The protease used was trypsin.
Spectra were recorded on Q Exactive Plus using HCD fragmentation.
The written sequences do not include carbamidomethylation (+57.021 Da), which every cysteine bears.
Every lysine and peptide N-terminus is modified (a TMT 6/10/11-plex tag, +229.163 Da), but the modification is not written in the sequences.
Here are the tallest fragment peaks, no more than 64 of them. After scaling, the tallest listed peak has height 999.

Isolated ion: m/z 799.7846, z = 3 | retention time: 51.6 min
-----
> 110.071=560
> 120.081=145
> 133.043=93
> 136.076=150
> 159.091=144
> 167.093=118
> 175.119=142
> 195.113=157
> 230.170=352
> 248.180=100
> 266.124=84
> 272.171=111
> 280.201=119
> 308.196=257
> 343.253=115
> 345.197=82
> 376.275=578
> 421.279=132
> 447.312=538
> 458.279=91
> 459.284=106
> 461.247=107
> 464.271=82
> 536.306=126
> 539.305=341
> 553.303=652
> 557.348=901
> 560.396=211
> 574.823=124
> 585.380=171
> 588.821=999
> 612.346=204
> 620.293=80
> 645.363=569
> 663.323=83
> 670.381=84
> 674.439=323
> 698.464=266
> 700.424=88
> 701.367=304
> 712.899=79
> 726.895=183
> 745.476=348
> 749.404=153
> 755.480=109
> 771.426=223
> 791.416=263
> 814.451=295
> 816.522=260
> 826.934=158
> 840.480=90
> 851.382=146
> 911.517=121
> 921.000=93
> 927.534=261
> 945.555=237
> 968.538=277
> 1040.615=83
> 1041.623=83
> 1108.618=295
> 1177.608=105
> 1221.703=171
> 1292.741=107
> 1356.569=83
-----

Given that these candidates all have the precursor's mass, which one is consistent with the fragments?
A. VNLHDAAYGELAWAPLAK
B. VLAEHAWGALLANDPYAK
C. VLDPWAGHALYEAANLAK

(C)
The counts of b and y ions that match are 3 for A, 2 for B and 20 for C.

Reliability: 99%
Annotation: 376.275: y1, 447.312: y2, 560.396: y3, 674.439: y4, 745.476: y5, 945.555: y7, 1108.618: y8, 1221.703: y9, 1292.741: y10, 921.000: y15^2+, 557.348: b3, 840.480: b5, 911.517: b6, 968.538: b7, 553.303: b8^2+, 588.821: b9^2+, 645.363: b10^2+, 726.895: b11^2+, 791.416: b12^2+, 826.934: b13^2+, 266.124: internal-AGH, 620.293: internal-PWAGHA, 110.071: Imm-H, 136.076: Imm-Y, 159.091: Imm-W, 230.170: cleaved tag